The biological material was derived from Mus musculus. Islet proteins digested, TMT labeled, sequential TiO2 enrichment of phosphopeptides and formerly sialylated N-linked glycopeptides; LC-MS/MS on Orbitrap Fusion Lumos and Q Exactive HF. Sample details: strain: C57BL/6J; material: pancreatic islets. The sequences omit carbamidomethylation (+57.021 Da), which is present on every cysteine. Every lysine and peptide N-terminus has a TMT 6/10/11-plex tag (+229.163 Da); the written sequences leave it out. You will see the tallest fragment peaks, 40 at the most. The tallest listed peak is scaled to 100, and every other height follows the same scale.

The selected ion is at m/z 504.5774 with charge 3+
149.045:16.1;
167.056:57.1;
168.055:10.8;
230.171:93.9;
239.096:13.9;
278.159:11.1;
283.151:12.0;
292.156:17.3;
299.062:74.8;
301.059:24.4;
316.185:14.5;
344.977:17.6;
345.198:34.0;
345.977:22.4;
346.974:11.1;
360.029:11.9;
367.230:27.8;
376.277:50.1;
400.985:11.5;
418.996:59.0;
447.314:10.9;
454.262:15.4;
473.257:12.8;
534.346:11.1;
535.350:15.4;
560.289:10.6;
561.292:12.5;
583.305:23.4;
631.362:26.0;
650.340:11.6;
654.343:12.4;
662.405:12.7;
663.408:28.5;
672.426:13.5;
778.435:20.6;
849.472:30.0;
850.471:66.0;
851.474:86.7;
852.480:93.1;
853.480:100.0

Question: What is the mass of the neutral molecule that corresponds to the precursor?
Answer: A neutral mass of 1510.710 Da follows from (m/z − 1.00728) × 3.

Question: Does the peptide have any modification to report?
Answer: The answer is yes: phosphorylation on S7.

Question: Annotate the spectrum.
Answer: 230.171: cleaved tag | 283.151: b3-H2O 2+ | 292.156: b3 2+ | 316.185: y4-H3PO4 2+ | 367.230: b1 | 376.277: y1 | 454.262: b2 | 583.305: b3 | 631.362: y4-H3PO4 | 654.343: b4

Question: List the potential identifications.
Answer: HSEAEGS(+79.97)EK [very high, 99%]

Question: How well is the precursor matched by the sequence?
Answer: m/z calculated: 504.5763. Resulting error: +2.2 ppm.

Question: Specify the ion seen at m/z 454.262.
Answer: m/z 454.262 corresponds to b2, i.e. the first 2 residues (HS), charge 1+.

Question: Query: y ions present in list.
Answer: y1.